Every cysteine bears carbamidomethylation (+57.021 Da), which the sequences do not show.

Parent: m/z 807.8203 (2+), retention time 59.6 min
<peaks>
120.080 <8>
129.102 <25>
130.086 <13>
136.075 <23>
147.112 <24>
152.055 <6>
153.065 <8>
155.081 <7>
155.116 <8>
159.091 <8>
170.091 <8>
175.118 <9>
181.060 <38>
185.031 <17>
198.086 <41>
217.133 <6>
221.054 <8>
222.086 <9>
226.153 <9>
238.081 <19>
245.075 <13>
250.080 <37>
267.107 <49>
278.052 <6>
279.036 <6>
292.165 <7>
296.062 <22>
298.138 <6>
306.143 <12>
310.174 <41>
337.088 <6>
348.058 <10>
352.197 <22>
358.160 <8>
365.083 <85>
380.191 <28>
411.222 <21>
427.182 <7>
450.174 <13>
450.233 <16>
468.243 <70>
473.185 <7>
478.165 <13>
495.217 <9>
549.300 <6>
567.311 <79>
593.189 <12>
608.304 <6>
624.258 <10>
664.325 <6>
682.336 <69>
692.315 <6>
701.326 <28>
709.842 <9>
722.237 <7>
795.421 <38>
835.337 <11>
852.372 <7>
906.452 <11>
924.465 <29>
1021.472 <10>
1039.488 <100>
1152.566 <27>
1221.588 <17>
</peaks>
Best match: S[+79.9663]QS[+79.9663]IDEIDVGTYK (confidence 99%)
PTMs: phosphorylation on S1 and phosphorylation on S3
Precursor error: -0.2 ppm
Protein's organism: Mus musculus
Identified fragments: y9+ 1039.488; b3-H3PO4+ 365.083; y5+ 567.311; y4+ 468.243; y6+ 682.336; b2-H3PO4+ 198.086; y2+ 310.174; y7+ 795.421; y8+ 924.465; y10+ 1152.566; y1-H2O+ 129.102; y1+ 147.112; immonium Y 136.075; b2+ 296.062; y3+ 411.222; y11-H3PO4+ 1221.588; y4-H2O+ 450.233; y1-NH3+ 130.086; internal-DE 245.075; b4-H3PO4+ 478.165; b5-H3PO4+ 593.189; y8-H2O+ 906.452; y9-H2O+ 1021.472; internal-IDE 358.160; y2-H2O+ 292.165; internal-DEID 473.185; b6-H3PO4+ 722.237; y6-H2O+ 664.325; y5-H2O+ 549.300; b2-NH3+ 279.036; b2-H2O+ 278.052

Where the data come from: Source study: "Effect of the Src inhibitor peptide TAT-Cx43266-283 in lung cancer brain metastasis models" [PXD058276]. Sample: Mus musculus. The sample: extract: phosphopeptides (titanium dioxide enrichment). Protein cleavage by trypsin. Analysis was carried out on Q Exactive.